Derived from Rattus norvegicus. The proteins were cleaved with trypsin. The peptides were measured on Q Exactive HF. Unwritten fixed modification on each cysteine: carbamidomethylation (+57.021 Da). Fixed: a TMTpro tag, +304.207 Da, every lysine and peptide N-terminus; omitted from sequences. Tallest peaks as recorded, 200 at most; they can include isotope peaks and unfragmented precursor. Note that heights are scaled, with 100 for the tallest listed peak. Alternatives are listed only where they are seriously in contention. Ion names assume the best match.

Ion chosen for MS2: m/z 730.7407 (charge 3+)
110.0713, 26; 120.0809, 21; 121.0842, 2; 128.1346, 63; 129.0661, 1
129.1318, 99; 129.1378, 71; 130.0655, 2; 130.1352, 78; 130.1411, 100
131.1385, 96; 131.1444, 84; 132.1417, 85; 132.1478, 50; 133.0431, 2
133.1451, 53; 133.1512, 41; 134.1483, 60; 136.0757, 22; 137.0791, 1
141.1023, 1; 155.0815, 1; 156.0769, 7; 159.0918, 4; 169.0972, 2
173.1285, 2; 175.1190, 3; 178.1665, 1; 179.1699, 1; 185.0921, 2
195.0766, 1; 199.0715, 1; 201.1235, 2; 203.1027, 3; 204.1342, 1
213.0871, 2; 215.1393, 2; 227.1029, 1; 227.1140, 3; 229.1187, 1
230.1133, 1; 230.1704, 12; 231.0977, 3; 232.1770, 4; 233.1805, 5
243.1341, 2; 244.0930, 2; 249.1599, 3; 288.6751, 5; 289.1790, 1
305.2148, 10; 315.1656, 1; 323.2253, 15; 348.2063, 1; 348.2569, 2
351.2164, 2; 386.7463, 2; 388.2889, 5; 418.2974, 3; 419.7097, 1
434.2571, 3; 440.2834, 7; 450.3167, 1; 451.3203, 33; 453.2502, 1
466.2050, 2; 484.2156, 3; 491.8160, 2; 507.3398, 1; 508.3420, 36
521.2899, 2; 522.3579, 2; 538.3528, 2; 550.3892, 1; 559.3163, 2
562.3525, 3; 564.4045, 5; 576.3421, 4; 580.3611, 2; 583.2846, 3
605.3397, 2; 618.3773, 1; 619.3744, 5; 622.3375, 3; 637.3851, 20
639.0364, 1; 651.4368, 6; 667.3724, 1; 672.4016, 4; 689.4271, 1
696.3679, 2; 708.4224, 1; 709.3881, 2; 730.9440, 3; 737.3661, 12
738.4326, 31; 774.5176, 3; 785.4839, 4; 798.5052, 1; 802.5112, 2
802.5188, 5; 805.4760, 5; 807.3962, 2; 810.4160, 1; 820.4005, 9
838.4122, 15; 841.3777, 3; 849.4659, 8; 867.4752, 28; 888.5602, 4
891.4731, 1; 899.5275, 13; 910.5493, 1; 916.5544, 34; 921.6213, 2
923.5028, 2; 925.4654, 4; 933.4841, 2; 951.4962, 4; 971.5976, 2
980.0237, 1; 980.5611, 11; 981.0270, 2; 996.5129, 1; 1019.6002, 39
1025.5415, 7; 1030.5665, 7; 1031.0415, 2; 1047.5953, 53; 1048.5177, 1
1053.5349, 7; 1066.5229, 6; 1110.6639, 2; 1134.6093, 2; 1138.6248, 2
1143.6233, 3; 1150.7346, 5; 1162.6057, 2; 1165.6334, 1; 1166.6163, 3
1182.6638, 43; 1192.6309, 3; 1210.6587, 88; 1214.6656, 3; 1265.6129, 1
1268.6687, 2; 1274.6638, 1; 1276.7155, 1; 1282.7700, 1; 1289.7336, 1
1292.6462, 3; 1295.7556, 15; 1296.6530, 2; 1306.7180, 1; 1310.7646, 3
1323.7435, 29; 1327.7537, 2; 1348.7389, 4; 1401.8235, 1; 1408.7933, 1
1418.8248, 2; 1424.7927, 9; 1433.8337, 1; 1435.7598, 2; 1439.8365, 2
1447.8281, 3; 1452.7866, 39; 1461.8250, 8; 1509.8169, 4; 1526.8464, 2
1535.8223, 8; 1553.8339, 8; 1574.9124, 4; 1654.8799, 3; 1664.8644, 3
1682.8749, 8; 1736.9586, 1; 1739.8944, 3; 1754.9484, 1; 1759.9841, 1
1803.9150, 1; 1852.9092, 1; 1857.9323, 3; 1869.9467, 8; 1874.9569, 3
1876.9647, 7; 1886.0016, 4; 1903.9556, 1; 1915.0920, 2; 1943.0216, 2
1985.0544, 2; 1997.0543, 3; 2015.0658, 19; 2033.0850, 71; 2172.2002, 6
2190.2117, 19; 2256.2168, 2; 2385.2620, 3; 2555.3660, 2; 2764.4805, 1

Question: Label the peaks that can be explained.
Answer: y1 +K = 451.3203, y2 +G = 508.3420, y3 +E = 637.3851, y4 +T = 738.4326, y5 +E = 867.4752, y6 +I = 980.5611, y7 +Y = 1143.6233, y8 +M = 1274.6638, b2 +RD = 576.3421, b2^2+ = 288.6751, b3 +L = 689.4271, b4 +L = 802.5188, b5 +N = 916.5544, b6 +M = 1047.5953, b7 +Y = 1210.6587, b8 +I = 1323.7435, b9 +E = 1452.7866, b10 +T = 1553.8339, b11 +E = 1682.8749, b12 +G = 1739.8944, y3-H2O = 619.3744, y5-H2O = 849.4659, b2-NH3 = 559.3163, b3-NH3 = 672.4016, b4-NH3 = 785.4839, b5-NH3 = 899.5275, b6-NH3 = 1030.5665, b8-NH3 = 1306.7180, b9-NH3 = 1435.7598, b10-H2O = 1535.8223, b11-H2O = 1664.8644, a4 = 774.5176, a5 = 888.5602, a6 = 1019.6002, a7 = 1182.6638, a8 = 1295.7556, a9 = 1424.7927, a11 = 1654.8799, parent = 2190.2117, int DL-CO = 201.1235, int ET-CO = 203.1027, int ET-H2O = 213.0871, int IE-CO = 215.1393, int DL = 229.1187, int ET = 231.0977, int IE = 243.1341, imm(Y) = 136.0757, tag ion = 305.2148, reporter = 128.1346, reporter = 129.1318, reporter = 129.1378, reporter = 130.1352, reporter = 130.1411, reporter = 131.1385, reporter = 131.1444, reporter = 132.1417, reporter = 132.1478, reporter = 133.1451, reporter = 133.1512, reporter = 134.1483, imm(Y) M+1 = 137.0791, b2^2+ M+1 = 289.1790

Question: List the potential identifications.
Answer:
#1 RDLLNMYIETEGK, 99%